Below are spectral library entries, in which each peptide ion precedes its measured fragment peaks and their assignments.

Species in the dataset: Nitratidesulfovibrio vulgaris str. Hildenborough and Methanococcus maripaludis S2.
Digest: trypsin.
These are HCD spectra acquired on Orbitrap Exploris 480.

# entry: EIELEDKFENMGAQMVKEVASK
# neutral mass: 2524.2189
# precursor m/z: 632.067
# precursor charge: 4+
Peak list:
101.07,79 = Q immonium
102.06,400 = a1
104.05,215 = M immonium
120.08,134 = F immonium
129.07,108 = GA internal
129.10,301 = y1-H2O
130.09,50 = y1-NH3
147.11,126 = y1
197.13,750
215.14,999 = a2
225.12,327 = b2-H2O
226.12,85
234.15,170 = y2
243.14,306 = b2
244.13,92
305.18,106 = y3
326.17,49
354.17,289 = b3-H2O
372.18,73 = b3
404.25,95 = y4
446.26,57 = y8++
467.25,56 = b4-H2O
501.28,56 = y9-H2O++
501.77,92 = y9-NH3++
510.28,88 = y9++
520.24,66 = EDKF internal
533.30,108 = y5
545.80,98 = y10++
574.31,450 = y11++
599.64,86 = y16+++
637.98,231 = y17+++
639.83,209 = y12++
661.39,217 = y6
669.32,85
675.00,308
675.99,67
681.00,224 = y18+++
688.34,44 = y13-NH3++
696.85,224 = y13++
713.02,65
718.69,353 = y19+++
744.37,64
750.03,56
752.37,51 = y14-H2O++
752.87,60 = y14-NH3++
755.71,261
760.46,240 = y7
761.35,141
761.71,324 = y20+++
761.88,120
763.34,46
826.40,46 = y15-NH3++
834.91,281 = y15++
891.51,241 = y8
898.95,63 = y16++
956.47,91 = y17++
986.49,58 = b8-H2O
987.46,67
1002.54,56 = y9-NH3
1019.56,105 = y9
1020.57,46
1020.99,62 = y18++
1147.61,94 = y11
1229.56,46 = b10-H2O
$$$$
Conf.: secure

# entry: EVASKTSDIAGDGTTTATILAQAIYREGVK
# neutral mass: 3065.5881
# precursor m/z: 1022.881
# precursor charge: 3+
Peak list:
110.07,132
113.73,81
129.10,339 = y1-H2O
147.11,121 = y1
201.12,123 = a2
214.16,118
216.14,148 = SK internal
229.12,135 = b2
242.15,100
300.16,82 = b3
313.19,74
387.19,81 = b4
442.23,185
450.23,100
555.32,94
588.35,76 = y5
595.31,189
612.34,195
616.33,130 = b6
703.37,101 = b7
725.43,167
751.41,149 = y6
775.40,565
818.39,129 = b8
844.91,145 = b18-H2O++
864.50,125 = y7
888.49,139
890.43,129
894.48,130
901.45,75 = b19-H2O++
923.17,90 = y27+++
923.49,172 = y27+++ isotope
923.82,75
931.48,119 = b9
935.53,160 = y8
946.82,122
947.18,120
947.52,281
1002.51,157 = b10
1005.52,112
1011.20,116
1014.03,207
1016.87,341 = prec-H2O+++
1033.06,259 = y20++
1060.54,92
1063.60,146 = y9
1068.58,338 = y21++
1069.56,155
1125.12,174 = y22++
1126.10,101
1134.63,321 = y10
1157.58,999
1174.57,87 = b12
1182.63,104 = y23++
1226.14,238 = y24++
1247.72,238 = y11
1276.67,507 = y25++
1278.15,107
1320.65,637
1360.80,76 = y12
1433.74,113
1461.83,97 = y13
1490.76,295
1603.86,92
$$$$
Conf.: secure

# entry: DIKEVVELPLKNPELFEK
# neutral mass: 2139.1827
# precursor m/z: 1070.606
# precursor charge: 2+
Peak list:
110.07,80
118.96,115
129.10,402 = y1-H2O
136.08,74
147.11,70 = y1
171.15,110 = VV-CO internal
199.14,155 = VV internal
229.12,70 = b2
328.19,387 = EVV internal
330.17,70
357.22,123 = b3
397.21,70
413.28,79
423.23,146 = y3
441.27,131 = VVEL internal
456.28,78 = KEVV internal
486.26,261 = b4
526.25,126
528.31,69
536.31,104 = y4
585.32,316 = b5
598.43,185
639.33,177
657.35,201
671.36,71
684.40,125 = b6
685.46,159
698.41,174
762.40,247 = y6
770.43,119
813.45,141 = b7
839.46,89
850.48,118 = b15-H2O++
876.45,168 = y7
892.49,74 = y15++
907.02,90
926.52,294 = b8
927.54,72
939.53,79
956.55,166 = y16++
971.53,110
972.05,69
997.56,90 = b17++
1004.55,92 = y8
1013.10,93 = y17++
1052.58,78
1053.55,69
1055.66,144
1061.60,208 = prec-H2O++
1062.09,182 = prec-NH3++
1068.58,70
1184.69,347
1214.68,999 = y10
1283.75,233
1327.76,265 = y11
1370.79,660
1456.81,222 = y12
1483.87,211
1484.90,72
1555.87,214 = y13
1556.91,91
1612.94,92
1654.94,101 = y14
1699.96,230 = b15-H2O
$$$$
Conf.: probable
Not ruled out: VVEISEISVEEIQSPILKK - outside chance

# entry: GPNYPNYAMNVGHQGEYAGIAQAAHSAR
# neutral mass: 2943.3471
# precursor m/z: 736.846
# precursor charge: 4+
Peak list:
101.07,64 = Q immonium
127.09,218 = a2
136.08,143 = Y immonium
155.08,142 = b2
212.10,310 = PN internal
241.13,65 = a3
250.12,141 = NY-CO internal
269.13,477 = b3
278.12,67 = NY internal
333.19,120 = y3
375.17,171 = PNY internal
387.17,139
404.19,771 = a4
406.21,177 = y8++
415.16,144 = b4-NH3
432.19,344 = b4
446.20,102 = PNYA internal
470.25,233 = y4
491.26,95 = y10++
541.29,293 = y5
608.31,66 = y12++
612.32,408 = y6
629.05,68
649.77,95
701.35,91 = y14++
722.83,78
731.31,73
732.59,66 = prec-NH3++++
732.84,124 = prec-NH3++++ isotope
733.09,79 = prec-NH3++++ 2nd isotope
740.38,349 = y7
765.38,74 = y15++
768.03,66 = y22+++
790.36,80
795.34,153
806.05,88 = y23+++
811.42,552 = y8
832.40,68
832.73,165
833.37,88
833.90,117 = y16++
838.40,999 = y24+++
839.38,116
862.42,275 = y17++
863.41,90
892.75,137 = y25+++
911.96,71 = y18++
968.98,160 = y19++
969.46,141
981.53,245 = y10
984.45,65
1010.95,110 = b19++
1011.43,122
1034.50,220 = y20++
1052.57,129 = y11
1053.56,66
1070.02,245 = y21++
1070.51,198
1151.55,152 = y22++
1208.57,119 = y23++
1215.62,89 = y12
1257.09,68 = y24++
1257.60,118 = y24++ isotope
1401.69,64 = y14
$$$$
Conf.: secure

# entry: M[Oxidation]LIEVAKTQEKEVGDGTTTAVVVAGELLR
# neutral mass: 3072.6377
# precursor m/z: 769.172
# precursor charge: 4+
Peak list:
129.10,182
136.08,45
143.12,59 = VA-CO internal
171.11,51 = VA internal
171.15,96 = VV-CO internal
175.12,100 = y1
199.14,81 = VV internal
202.08,90
233.13,147 = a2
261.13,127 = b2
288.20,66 = y2
374.21,204 = b3
401.29,77 = y3
503.25,85 = b4
530.33,94 = y4
587.35,999 = y5
602.32,79 = b5
615.98,43 = b17+++
616.31,55 = b17+++ isotope
637.99,50
643.66,71
650.01,39
656.67,44
658.39,902 = y6
662.67,60
665.34,54
671.34,350
673.36,57 = b6
677.35,205
695.02,83
701.02,239
707.03,38 = b20+++
757.46,850 = y7
759.93,79
760.43,101
844.44,53 = b15++
856.53,543 = y8
858.51,40
914.47,47 = b17-H2O++
920.74,39
923.47,78 = b17++
945.52,42
955.60,193 = y9
964.99,71 = b18-H2O++
974.00,59 = b18++
1006.51,39
1015.52,137 = b19-H2O++
1016.50,79
1024.52,56 = b19++
1026.64,57 = y10
1030.55,39 = b9
1042.53,61
1051.03,115 = b20-H2O++
1052.02,61
1060.04,302 = b20++
1061.51,50
1088.44,72
1095.58,39
1100.58,66 = b21-H2O++
1101.06,62 = b21-NH3++
1109.58,239 = b21++
1111.05,47
1159.11,79 = b22++
1159.61,138 = b10
$$$$
Conf.: secure